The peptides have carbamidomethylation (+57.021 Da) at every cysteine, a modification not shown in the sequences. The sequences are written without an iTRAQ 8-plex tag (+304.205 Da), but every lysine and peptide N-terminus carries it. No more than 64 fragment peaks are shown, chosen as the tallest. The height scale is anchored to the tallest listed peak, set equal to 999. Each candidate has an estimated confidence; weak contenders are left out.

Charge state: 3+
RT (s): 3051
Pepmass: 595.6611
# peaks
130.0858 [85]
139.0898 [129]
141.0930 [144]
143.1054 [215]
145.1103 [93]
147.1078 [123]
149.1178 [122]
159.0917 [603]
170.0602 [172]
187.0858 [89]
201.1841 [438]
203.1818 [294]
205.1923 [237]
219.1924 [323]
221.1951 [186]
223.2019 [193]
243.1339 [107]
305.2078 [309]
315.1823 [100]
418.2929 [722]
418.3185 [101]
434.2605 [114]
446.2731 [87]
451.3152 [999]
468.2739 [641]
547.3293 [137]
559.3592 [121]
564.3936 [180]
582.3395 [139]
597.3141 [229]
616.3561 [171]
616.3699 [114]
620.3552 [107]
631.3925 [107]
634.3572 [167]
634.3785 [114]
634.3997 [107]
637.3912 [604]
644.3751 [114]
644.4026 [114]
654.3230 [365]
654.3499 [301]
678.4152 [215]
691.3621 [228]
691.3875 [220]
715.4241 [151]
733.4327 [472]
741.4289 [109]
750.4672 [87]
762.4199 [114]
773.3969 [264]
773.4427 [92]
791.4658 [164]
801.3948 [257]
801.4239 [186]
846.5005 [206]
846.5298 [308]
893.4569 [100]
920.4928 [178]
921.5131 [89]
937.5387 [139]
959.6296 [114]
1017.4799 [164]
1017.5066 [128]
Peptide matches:
1. YEGFFSLWK - secure, 99%
Modified residues: only the fixed ones
Elemental formula: C74[13C]14H125N17[15N]2O20
Calculated monoisotopic mass: 1783.9759 Da
Error: -8.1 ppm
Bonds covered: 7 of 8
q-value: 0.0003
Neutral mass: 1783.961 Da
Residues whose order the peaks leave open: F5-S6
Peak labels:
  451.3152 y1
  637.3912 y2
  750.4672 y3
  468.2739 b1
  597.3141 b2
  654.3230 b3
  801.3948 b4
  620.3552 y2-NH3
  1017.5066 b6-H2O
  159.0917 Imm-W
  305.2078 tag ion

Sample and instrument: The sample was obtained from Felis catus. Sample conditions: time: 7 days post-infection. Protein cleavage by trypsin. The mass spectrometer used for acquisition was TripleTOF 5600.